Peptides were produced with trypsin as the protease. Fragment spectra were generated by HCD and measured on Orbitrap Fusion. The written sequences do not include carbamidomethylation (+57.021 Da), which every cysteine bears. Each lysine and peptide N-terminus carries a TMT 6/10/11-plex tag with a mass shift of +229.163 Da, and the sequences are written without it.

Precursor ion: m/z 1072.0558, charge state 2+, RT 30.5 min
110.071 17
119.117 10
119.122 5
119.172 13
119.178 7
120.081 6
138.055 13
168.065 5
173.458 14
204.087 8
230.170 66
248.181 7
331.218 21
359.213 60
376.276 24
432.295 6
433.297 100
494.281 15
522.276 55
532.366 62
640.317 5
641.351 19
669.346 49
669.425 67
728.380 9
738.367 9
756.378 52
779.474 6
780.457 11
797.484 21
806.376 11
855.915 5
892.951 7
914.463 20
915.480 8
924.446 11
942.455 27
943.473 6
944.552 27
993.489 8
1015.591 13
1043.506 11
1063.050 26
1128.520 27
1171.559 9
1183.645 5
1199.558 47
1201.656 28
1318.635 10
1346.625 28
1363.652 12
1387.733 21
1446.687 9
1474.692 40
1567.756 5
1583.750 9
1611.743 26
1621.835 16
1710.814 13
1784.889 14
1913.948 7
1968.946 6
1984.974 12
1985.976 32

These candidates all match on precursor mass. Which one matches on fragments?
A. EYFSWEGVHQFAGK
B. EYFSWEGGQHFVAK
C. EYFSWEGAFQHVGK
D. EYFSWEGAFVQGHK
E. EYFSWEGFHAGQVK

Candidate C.

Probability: 99%
Labelled peaks: 110.071 immonium H | 120.081 immonium F | 230.170 whole tag | 331.218 a1 | 359.213 b1 | 376.276 y1 | 433.297 y2 | 494.281 a2 | 522.276 b2 | 532.366 y3 | 641.351 a3 | 669.346 b3 | 669.425 y4 | 728.380 a4 | 738.367 b4-18 | 756.378 b4 | 780.457 y5-17 | 797.484 y5 | 806.376 b11(2+) | 855.915 b12(2+) | 892.951 y13(2+) | 914.463 a5 | 924.446 b5-18 | 942.455 b5 | 944.552 y6 | 1015.591 y7 | 1063.050 precursor-18(2+) | 1128.520 b7 | 1171.559 a8 | 1183.645 y9-18 | 1199.558 b8 | 1201.656 y9 | 1318.635 a9 | 1346.625 b9 | 1387.733 y10 | 1446.687 a10 | 1474.692 b10 | 1583.750 a11 | 1611.743 b11 | 1621.835 y12 | 1710.814 b12 | 1784.889 y13